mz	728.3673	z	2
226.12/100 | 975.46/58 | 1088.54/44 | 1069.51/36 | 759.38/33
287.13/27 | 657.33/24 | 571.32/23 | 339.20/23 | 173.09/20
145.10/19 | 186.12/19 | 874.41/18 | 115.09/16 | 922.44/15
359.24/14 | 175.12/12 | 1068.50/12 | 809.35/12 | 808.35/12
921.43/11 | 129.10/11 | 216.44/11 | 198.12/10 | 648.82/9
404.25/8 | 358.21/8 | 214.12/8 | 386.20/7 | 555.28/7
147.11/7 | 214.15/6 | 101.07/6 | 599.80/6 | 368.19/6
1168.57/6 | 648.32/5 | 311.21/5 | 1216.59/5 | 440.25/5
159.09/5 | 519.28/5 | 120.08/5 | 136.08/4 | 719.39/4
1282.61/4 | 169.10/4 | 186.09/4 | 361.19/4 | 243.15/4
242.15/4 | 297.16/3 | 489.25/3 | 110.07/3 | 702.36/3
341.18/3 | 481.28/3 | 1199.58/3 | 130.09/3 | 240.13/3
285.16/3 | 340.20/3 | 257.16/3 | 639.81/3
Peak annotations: imm. Q 101.07, a2 115.09, y1 175.12, b3 240.13, int(APQ) 297.16, int(PQI) 339.20, a4 340.20, y3 359.24, b4 368.19, int(PQIT) 440.25, b5 481.28, int(PQITD) 555.28, y5 571.32, y11-H2O 2+ 599.80, y12-H2O 2+ 648.32, y12-NH3 2+ 648.82, y12 2+ 657.33, y6 702.36, y7 759.38, y8 874.41, y9 975.46, y10 1088.54, y11-NH3 1199.58
First choice: AAPQITDGMPDAIR
Conf.: very high, 99%
Modified residues: none
Molecular formula: C61H102N18O21S
Calculated monoisotopic mass: 1454.7188 Da
Precursor error: +0.9 ppm
Intensity explained: 43%
Cleavages seen: 10 of 13
From protein: Beta adaptin (QR46_1580, A0A132NWF1)
Position in protein: 607-620
Species: Giardia duodenalis
Precursor neutral mass: 1454.720 Da
Another precursor seems to contribute: TANVFLC(cam)EDGSIK [z=2] - y1 147.11, b2 173.09, b3 287.13, y4 404.25, y5 519.28, y7 808.35, y8 921.43, y9 1068.50

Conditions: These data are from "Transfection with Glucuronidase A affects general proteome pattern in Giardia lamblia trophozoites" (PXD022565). Origin (species): Giardia duodenalis assemblage B. The sample: strain: WBC6; material: trophozoites; genotype: wild type (untransfected); medium: modified TYI-S-33. The digestion used trypsin. The peptide ions were fragmented by HCD; the mass spectrometer was Q Exactive HF.